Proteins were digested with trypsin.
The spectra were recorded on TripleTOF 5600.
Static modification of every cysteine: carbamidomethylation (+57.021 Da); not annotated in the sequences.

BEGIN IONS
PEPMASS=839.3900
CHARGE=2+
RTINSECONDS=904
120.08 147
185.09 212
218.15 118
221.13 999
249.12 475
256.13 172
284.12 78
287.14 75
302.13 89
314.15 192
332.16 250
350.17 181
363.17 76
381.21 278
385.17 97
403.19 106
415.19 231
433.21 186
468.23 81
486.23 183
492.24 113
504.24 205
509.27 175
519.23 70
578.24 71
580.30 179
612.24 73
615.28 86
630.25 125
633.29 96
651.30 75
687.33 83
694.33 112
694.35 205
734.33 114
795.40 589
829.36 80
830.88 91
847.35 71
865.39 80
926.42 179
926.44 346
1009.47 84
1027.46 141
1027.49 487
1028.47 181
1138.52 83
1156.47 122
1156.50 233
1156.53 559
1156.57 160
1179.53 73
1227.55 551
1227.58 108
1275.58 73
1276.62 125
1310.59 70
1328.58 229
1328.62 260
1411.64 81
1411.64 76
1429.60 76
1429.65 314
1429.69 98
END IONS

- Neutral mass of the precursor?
  Result 1676.765 Da; calc: (m/z − 1.00728) × 2.

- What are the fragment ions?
  - y2 +AK, 218.15
- y3 +Y, 381.21
- y4 +Q, 509.27
- y6 +NA, 694.35
- y7 +T, 795.40
- y8 +M, 926.44
- y9 +T, 1027.49
- y10 +E, 1156.53
- y11 +A, 1227.58
- y12 +T, 1328.62
- y13 +T, 1429.65
- b2 +TF, 249.12
- b3 +T, 350.17
- b6 +TAE, 651.30
- y4-NH3, 492.24
- y9-H2O, 1009.47
- y10-H2O, 1138.52
- y12-H2O, 1310.59
- y13-H2O, 1411.64
- b3-H2O, 332.16
- b4-H2O, 433.21
- b5-H2O, 504.24
- b6-H2O, 633.29
- b7-H2O, 734.33
- b8-H2O, 865.39
- a2, 221.13
- parent-NH3 2+, 830.88
- int. TAE-H2O, 284.12
- int. TNA, 287.14
- int. TAE, 302.13
- int. AQY, 363.17
- int. TNAQ, 415.19
- Imm-F, 120.08

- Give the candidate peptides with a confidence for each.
  TFTTAETMTNAQYAK
Confidence: 0.99

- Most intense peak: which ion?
  At m/z 221.13: a2, corresponding to the first 2 residues (TF), charge 1+, minus CO.